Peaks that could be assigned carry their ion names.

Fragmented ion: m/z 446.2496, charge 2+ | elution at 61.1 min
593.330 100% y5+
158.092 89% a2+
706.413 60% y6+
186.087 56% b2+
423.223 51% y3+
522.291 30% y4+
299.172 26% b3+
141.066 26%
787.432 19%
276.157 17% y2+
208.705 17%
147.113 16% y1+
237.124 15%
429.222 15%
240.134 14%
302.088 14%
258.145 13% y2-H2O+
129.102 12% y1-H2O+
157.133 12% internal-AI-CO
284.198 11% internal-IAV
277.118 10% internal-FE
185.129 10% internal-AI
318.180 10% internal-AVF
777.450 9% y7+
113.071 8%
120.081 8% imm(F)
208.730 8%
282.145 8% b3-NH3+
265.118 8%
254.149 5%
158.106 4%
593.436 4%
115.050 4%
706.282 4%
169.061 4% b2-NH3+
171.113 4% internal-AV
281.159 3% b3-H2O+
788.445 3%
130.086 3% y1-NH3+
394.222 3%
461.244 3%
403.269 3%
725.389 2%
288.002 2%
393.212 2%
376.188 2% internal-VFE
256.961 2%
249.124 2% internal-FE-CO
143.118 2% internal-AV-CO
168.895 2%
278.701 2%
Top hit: NAIAVFEK
Confidence: 0.99
Modifications: none
Monoisotopic mass: 890.4862 Da
Mass error: -1.7 ppm
Explained intensity: 75%
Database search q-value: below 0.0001
Neutral mass: 890.485 Da
Order not shown by the fragments: none

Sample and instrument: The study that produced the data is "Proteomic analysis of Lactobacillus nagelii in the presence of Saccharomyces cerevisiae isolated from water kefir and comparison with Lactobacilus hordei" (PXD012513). Recorded for this sample: organism: Liquorilactobacillus hordei; strain: TMW 1.1822; material: whole culture cells; treatment: none (single culture); time: 10 hour; medium: water kefir medium. Proteins were cut into peptides with trypsin. Instrument = Q Exactive HF; fragmentation = HCD.